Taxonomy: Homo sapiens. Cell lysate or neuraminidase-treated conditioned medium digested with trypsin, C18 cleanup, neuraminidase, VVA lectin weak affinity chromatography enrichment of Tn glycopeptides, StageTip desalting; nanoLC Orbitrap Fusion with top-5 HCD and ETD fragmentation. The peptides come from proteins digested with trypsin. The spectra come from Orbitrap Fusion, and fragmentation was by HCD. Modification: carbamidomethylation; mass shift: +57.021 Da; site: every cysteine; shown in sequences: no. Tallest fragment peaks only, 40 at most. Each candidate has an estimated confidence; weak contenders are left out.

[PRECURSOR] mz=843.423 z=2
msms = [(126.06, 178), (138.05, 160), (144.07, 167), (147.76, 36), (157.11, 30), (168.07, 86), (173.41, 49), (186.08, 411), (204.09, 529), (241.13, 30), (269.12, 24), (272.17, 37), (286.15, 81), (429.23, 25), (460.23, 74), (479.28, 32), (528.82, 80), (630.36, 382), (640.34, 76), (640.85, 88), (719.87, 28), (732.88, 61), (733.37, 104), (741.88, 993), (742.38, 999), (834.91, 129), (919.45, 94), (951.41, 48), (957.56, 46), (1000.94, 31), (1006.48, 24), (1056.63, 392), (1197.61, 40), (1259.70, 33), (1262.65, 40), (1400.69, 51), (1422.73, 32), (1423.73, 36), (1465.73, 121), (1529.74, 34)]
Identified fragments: 157.11 y1-H2O | 269.12 b2-NH3 | 272.17 y2 | 286.15 b2 | 834.91 precursor-NH3^2 | 1400.69 y8 | 1529.74 y9
Match: REPT(hexnac)YFLT(hexnac)PR
Reliability: doubtful